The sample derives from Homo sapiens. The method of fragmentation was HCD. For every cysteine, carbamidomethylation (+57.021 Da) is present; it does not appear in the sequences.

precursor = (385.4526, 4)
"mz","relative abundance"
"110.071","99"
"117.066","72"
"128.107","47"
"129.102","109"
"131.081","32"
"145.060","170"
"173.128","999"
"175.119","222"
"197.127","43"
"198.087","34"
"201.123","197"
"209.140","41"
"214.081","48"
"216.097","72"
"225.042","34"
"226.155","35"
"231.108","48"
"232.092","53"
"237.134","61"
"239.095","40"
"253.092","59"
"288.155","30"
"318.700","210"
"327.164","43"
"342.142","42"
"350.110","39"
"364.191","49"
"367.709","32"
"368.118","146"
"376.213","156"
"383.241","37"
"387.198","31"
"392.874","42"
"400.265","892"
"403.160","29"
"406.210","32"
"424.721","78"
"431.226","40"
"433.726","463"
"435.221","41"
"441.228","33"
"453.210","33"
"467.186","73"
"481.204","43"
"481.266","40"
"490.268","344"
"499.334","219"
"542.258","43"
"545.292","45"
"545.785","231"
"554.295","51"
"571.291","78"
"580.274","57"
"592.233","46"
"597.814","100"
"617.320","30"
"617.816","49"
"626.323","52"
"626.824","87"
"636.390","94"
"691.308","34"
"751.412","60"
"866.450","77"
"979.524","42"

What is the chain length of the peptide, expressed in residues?
It has 14 residues.

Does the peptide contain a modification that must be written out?
No reportable modification.

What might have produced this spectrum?
SLSGSQIDDHVPKR - near certain, 99%

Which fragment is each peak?
mz,ion
110.071,imm(H)
117.066,internal SG-28
145.060,internal SG
173.128,a(2)
175.119,y(1)
197.127,internal VP
198.087,internal SQ-18
201.123,b(2)
209.140,internal HV-28
214.081,internal SGS-18
216.097,internal SQ
226.155,internal PK
232.092,internal SGS
237.134,internal HV
253.092,internal DH
288.155,b(3)
318.700,y(5)^2
327.164,b(4)-18
368.118,internal DDH
376.213,y(6)^2
383.241,y(3)-17
400.265,y(3)
424.721,y(7)-18^2
433.726,y(7)^2
467.186,internal DDHV
481.204,internal IDDH
481.266,y(8)-18^2
490.268,y(8)^2
499.334,y(4)
542.258,b(6)-18
545.292,y(9)-18^2
545.785,y(9)-17^2
554.295,y(9)^2
597.814,y(10)^2
617.320,y(11)-18^2
617.816,y(11)-17^2
626.323,y(11)^2
636.390,y(5)
751.412,y(6)
866.450,y(7)
979.524,y(8)

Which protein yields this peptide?
Dihydropyrimidinase-related protein 5 (DPYSL5, Q9BPU6), residues 534 to 547.

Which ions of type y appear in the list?
y1, y3, y4, y5, y6, y7, y8, y9, y10 and y11.

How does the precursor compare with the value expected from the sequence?
The calculated value is m/z 385.4535, and the resulting error is -2.3 ppm.

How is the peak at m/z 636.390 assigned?
That's y(5) at m/z 636.390, in other words the last 5 residues (HVPKR), charge 1+.